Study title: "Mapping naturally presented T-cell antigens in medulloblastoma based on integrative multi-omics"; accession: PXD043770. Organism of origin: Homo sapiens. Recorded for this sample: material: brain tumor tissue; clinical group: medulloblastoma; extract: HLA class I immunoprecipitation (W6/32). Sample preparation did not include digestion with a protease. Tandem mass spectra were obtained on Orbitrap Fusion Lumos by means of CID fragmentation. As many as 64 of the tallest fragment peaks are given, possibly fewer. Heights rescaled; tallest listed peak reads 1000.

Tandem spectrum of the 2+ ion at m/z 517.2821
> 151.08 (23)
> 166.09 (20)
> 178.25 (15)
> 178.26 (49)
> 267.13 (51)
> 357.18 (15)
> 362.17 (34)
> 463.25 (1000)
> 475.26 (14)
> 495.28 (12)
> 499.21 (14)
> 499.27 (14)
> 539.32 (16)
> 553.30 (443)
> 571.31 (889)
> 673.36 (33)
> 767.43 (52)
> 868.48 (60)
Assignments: 166.09 (y1), 267.13 (y2), 357.18 (b3), 463.25 (y4), 553.30 (b5-H2O), 571.31 (b5), 767.43 (b7), 868.48 (b8)
Proposed sequence: NEITIPVTF
Estimated confidence: 0.99
PTMs: none
Explained intensity: 92%
Cleavages seen: 4 of 8
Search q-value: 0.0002
Species: Homo sapiens
Neutral mass: 1032.550 Da
Residues whose order the peaks leave open: N1-I3, T4-I5, P6-V7